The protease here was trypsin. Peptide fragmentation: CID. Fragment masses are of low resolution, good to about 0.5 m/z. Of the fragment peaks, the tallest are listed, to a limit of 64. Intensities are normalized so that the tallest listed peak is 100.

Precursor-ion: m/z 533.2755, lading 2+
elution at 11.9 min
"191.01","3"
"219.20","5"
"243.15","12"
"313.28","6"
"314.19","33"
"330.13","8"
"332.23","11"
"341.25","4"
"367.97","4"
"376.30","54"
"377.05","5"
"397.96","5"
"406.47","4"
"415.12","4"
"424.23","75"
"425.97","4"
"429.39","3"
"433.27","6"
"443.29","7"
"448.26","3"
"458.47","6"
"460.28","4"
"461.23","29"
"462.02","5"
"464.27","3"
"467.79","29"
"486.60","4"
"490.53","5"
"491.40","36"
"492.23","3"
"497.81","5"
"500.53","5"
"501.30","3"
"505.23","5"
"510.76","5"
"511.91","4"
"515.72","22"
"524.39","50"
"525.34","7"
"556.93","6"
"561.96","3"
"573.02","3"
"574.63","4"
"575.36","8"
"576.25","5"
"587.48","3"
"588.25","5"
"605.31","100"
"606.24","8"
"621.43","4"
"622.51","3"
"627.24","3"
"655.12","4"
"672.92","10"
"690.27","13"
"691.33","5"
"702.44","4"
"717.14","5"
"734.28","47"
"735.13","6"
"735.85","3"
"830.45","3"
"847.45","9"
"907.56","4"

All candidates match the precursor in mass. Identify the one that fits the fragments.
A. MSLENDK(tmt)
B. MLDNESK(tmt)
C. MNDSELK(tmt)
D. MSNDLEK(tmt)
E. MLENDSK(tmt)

Answer: A
b and y ions matched: 13 for A, 3 for B, 4 for C, 8 for D and 3 for E.

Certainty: secure, 99%
Interpreted peaks: a2 = 191.01, b2 = 219.20, b3-H2O = 314.19, b3 = 332.23, y1 = 376.30, y5++ = 424.23, a4 = 433.27, b4-H2O = 443.29, b4 = 461.23, y6++ = 467.79, y2 = 491.40, y2 M+1 = 492.23, parent-H2O++ = 524.39, b5 = 575.36, y3 = 605.31, y3 M+1 = 606.24, b6 = 690.27, b6 M+1 = 691.33, y4 = 734.28, y4 M+1 = 735.13, y5-NH3 = 830.45, y5 = 847.45